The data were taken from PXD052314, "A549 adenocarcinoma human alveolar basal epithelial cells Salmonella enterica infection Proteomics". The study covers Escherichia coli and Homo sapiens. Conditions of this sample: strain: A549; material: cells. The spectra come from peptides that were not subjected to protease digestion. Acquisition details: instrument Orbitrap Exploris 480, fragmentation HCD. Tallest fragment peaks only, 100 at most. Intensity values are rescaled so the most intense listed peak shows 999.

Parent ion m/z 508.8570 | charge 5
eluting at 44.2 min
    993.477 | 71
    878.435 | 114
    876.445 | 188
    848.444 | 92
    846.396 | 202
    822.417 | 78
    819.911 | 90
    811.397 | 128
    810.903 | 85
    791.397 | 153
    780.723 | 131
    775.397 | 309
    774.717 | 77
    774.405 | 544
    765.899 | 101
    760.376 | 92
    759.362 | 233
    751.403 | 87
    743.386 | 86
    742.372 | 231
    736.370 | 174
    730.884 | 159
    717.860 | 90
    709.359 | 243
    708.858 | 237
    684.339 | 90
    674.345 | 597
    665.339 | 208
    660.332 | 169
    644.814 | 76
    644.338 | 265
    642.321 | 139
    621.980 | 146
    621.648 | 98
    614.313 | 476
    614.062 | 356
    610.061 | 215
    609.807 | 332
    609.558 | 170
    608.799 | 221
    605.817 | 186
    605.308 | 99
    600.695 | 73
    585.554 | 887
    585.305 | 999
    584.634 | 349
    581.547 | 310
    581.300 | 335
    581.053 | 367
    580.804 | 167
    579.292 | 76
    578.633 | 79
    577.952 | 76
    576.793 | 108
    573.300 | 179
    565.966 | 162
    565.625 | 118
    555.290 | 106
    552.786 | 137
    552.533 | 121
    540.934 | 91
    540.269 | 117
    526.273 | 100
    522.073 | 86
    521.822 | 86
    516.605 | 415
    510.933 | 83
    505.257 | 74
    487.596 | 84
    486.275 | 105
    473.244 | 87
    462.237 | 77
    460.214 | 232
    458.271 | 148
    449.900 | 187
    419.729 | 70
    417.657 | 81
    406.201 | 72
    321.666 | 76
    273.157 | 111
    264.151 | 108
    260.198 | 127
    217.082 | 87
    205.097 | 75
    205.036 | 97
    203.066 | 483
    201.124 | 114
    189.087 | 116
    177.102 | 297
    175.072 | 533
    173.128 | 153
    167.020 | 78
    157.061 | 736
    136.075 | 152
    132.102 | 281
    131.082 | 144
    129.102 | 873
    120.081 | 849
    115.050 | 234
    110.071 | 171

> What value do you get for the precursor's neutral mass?
2539.249 Da = 5 × (m/z − 1.00728).

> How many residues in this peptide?
The peptide is 22 residues long.

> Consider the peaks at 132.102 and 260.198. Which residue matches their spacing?
Observed difference: 128.096. Matching residue: lysine (K). Residue mass: 128.095.

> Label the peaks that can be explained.
y1 +L (132.102), y2 +K (260.198), y4 +CY (526.273), y7^2 +SPK (419.729), y9^2 +RD (555.290), y10^2 +T (605.817), y11^2 +H (674.345), y11^3 (449.900), y12^2 +I (730.884), y12^3 (487.596), y13^2 +S (774.405), y13^3 (516.605), y14^3 +F (565.625), y15^2 +G (876.445), y15^3 (584.634), b2 +SD (203.066), b4 +TR (460.214), b5 +L (573.300), b6 +S (660.332), b8 +EG (846.396), y11-H2O^2 (665.339), y13-NH3^2 (765.899), b6-H2O (642.321), b6-H2O^2 (321.666), a2 (175.072), prec-H2O^5 (505.257), internal TRLS (458.271), imm. H (110.071), imm. F (120.081), imm. Y (136.075)

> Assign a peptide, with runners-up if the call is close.
SDTRLSEGFSIHTRDSPKCYKL (confident, 99%)

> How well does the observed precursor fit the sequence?
Expected m/z 508.8571; deviation -0.1 ppm.

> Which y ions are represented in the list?
y1, y2, y4, y7, y9, y10, y11, y12, y13, y14 and y15.

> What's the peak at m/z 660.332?
You are looking at b6 at m/z 660.332, which corresponds to the first 6 residues (SDTRLS), charge 1+.